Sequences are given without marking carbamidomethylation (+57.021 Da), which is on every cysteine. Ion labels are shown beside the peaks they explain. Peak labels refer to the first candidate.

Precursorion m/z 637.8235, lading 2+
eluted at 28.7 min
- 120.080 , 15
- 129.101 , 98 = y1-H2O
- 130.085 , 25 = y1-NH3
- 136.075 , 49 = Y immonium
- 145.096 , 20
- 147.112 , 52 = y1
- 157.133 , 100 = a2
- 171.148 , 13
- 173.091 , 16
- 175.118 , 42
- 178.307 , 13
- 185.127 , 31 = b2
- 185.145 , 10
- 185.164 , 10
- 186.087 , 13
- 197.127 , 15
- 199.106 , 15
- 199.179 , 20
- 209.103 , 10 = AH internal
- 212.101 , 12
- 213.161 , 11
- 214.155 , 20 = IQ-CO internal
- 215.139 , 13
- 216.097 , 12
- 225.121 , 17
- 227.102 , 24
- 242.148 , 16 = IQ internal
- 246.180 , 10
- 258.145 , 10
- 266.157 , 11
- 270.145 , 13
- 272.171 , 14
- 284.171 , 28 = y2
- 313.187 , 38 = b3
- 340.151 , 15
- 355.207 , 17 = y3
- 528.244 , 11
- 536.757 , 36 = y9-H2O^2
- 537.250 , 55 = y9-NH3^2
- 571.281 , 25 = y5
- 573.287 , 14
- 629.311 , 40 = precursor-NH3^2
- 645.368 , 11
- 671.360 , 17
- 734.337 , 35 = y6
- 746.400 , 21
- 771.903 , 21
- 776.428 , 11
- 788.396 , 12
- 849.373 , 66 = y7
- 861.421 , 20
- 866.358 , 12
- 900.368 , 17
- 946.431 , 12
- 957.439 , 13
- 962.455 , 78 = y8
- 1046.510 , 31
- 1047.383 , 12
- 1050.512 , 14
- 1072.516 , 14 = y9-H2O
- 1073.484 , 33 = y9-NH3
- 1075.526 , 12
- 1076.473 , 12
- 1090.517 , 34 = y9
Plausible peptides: {"AIQLDYSEAHK": "99%"}
Calculated mass: 1273.6303 Da | Share of listed intensity explained: 59% | Cleavages seen: 8 of 10 | Residues the ladder does not order: A1-I2, S7-E8

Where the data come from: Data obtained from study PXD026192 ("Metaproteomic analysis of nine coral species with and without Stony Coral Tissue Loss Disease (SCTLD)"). Digestion enzyme: trypsin. Run on Orbitrap Fusion Lumos.